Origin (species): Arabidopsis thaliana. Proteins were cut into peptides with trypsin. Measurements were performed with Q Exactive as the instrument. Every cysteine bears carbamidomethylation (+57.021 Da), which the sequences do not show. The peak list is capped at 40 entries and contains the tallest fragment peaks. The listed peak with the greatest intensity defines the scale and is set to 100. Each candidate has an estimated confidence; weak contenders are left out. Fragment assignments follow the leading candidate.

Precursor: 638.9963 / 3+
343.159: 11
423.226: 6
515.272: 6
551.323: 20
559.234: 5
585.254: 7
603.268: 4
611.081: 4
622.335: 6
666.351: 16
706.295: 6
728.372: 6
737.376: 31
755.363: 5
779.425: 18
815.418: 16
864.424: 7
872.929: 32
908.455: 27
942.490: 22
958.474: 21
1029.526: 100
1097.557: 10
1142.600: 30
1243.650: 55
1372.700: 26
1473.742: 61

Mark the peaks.
y3 at 423.226, y4 at 551.323, y5 at 666.351, y6 at 779.425, y7 at 942.490, y8 at 1029.526, y8++ at 515.272, y9 at 1142.600, y10 at 1243.650, y10++ at 622.335, y11 at 1372.700, y12 at 1473.742, y12++ at 737.376, y14++ at 815.418, y15++ at 872.929, y16++ at 908.455, b4 at 343.159, y12-H2O++ at 728.372, y15-NH3++ at 864.424, b8-H2O at 755.363

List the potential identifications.
1. VADGVTETISYLDKFEK (99%)

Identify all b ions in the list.
b4.

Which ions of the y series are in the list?
y3, y4, y5, y6, y7, y8, y9, y10, y11, y12, y14, y15 and y16.

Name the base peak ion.
m/z 1029.526 is labelled y8, which refers to the last 8 residues (SYLDKFEK), charge 1+.

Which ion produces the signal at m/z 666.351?
The peak at m/z 666.351 belongs to y5, i.e. the last 5 residues (DKFEK), charge 1+.